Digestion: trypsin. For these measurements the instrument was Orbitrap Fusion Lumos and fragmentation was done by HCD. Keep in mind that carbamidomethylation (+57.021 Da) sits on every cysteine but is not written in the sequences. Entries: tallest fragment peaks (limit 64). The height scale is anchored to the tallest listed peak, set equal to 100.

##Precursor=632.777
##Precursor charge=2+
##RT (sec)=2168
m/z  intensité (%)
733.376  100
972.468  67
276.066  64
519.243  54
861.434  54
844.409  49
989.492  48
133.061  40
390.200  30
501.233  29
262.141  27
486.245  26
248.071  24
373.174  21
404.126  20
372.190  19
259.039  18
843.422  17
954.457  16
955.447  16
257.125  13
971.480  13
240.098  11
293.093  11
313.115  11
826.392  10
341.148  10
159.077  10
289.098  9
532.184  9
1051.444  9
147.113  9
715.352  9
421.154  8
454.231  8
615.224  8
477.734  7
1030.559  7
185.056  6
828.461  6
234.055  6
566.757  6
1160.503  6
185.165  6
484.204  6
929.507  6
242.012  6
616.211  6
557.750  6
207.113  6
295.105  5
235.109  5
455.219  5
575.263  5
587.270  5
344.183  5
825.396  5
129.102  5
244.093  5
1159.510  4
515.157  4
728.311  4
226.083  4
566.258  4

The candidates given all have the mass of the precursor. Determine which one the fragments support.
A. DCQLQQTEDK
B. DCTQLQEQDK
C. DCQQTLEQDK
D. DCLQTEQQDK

Answer: C, DCQQTLEQDK.

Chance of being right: 0.99
Fragment annotation: 129.102 [y1-H2O], 147.113 [y1], 244.093 [internal QD], 248.071 [a2], 257.125 [internal QQ], 262.141 [y2], 276.066 [b2], 289.098 [internal CQ], 344.183 [internal TLE], 372.190 [y3-H2O], 373.174 [y3-NH3], 390.200 [y3], 404.126 [b3], 486.245 [y8-H2O 2+], 501.233 [y4-H2O], 515.157 [b4-NH3], 519.243 [y4], 532.184 [b4], 566.258 [y9-H2O 2+], 566.757 [y9-NH3 2+], 575.263 [y9 2+], 615.224 [b5-H2O], 616.211 [b5-NH3], 728.311 [b6-H2O], 733.376 [y6], 843.422 [y7-H2O], 844.409 [y7-NH3], 861.434 [y7], 971.480 [y8-H2O], 972.468 [y8-NH3], 989.492 [y8]